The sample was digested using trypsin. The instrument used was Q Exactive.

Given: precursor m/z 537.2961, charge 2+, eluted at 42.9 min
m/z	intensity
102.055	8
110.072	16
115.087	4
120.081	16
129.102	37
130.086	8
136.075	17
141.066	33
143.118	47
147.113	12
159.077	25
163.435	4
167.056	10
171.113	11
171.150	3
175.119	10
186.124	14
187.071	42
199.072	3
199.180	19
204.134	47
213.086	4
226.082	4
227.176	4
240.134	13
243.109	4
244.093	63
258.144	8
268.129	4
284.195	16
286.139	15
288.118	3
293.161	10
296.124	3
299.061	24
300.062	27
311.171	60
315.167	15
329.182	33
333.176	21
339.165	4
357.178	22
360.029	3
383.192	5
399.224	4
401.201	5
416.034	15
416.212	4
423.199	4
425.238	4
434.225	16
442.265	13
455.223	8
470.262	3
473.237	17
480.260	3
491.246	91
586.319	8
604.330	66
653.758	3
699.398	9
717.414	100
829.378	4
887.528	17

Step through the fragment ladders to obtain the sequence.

The precursor sits at m/z 537.2961 with charge 2+, so the neutral mass is 1072.578 Da.

The y ladder begins at 19.018 (water plus a proton) and is read from the C-terminus:
y1 147.113: +128.095 = K
y2 204.134: +57.021 = G
y3 333.176: +129.042 = E
y4 434.225: +101.049 = T
y5 491.246: +57.021 = G
y6 604.330: +113.084 = L/I
y7 717.414: +113.084 = L/I
y9 887.528: +170.114 = maybe A + V, or G + L/I; order not shown
What is left from the last y ion to MH+: 186.06 = maybe A + D, or E + G; order not shown

b-ion series, N-terminus onward, starting at 1.007 (a proton):
b 187.071: +186.064 = maybe W, or A + D, or E + G; order not shown
b 244.093: +57.022 = G
b 357.178: +113.085 = L/I
b 470.262: +113.084 = L/I

Putting the steps together: <186.064>GLLLGTEGK. This is not a full sequence. L is written for L/I.

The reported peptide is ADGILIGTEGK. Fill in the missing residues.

Gap 186.064 -> AD (186.064)
Peptide mass: 1072.576 Da (calculated).

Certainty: 0.99
Explained peaks: 147.113 (y1), 204.134 (y2), 333.176 (y3), 434.225 (y4), 491.246 (y5), 604.330 (y6), 717.414 (y7), 887.528 (y9), 187.071 (b2), 244.093 (b3), 357.178 (b4), 470.262 (b5), 129.102 (y1-H2O), 130.086 (y1-NH3), 186.124 (y2-H2O), 315.167 (y3-H2O), 416.212 (y4-H2O), 473.237 (y5-H2O), 586.319 (y6-H2O), 699.398 (y7-H2O), 226.082 (b3-H2O), 339.165 (b4-H2O), 159.077 (a2), 329.182 (a4), 442.265 (a5), 143.118 (int(GI-CO)), 171.113 (int(GI)), 199.180 (int(IL-CO)), 227.176 (int(IL)), 284.195 (int(GIL)), 286.139 (int(DGI)), 288.118 (int(GTE)), 399.224 (int(DGIL)), 401.201 (int(IGTE)), 102.055 (imm E)